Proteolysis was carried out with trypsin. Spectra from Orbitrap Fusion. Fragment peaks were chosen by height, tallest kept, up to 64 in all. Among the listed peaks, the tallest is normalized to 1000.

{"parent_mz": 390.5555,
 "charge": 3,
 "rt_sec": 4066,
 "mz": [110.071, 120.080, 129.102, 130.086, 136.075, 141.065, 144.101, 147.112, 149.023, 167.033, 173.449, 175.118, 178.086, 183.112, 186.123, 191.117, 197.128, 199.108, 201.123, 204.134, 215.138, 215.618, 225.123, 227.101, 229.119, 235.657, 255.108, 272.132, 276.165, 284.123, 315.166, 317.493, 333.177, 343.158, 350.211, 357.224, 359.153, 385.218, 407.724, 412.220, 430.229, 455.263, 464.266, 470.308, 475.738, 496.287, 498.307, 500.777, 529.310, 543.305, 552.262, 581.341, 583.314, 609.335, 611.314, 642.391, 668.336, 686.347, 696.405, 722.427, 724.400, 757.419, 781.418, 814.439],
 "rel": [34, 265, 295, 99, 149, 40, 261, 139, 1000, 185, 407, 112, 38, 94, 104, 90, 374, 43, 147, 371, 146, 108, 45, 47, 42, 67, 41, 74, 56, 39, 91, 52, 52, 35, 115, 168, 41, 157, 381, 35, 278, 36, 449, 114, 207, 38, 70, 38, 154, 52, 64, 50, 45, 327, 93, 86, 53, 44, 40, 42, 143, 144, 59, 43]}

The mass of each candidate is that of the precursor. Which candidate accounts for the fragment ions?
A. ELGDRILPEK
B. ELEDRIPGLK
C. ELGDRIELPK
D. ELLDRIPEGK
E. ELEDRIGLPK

It's D: ELLDRIPEGK. Matched b and y ion counts: 2 for A, 2 for B, 2 for C, 9 for D and 2 for E.

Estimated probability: 99%
Explained peaks: y1-H2O+ at 129.102 | y1-NH3+ at 130.086 | y1+ at 147.112 | y2-H2O+ at 186.123 | y2+ at 204.134 | a2+ at 215.138 | y4++ at 215.618 | b2-H2O+ at 225.123 | int PEG at 284.123 | y3-H2O+ at 315.166 | y3+ at 333.177 | y6++ at 350.211 | int LDR at 385.218 | y7++ at 407.724 | y4-H2O+ at 412.220 | y4+ at 430.229 | y8-H2O++ at 455.263 | y8++ at 464.266 | int RIPE at 496.287 | b5-H2O+ at 609.335 | y7+ at 814.439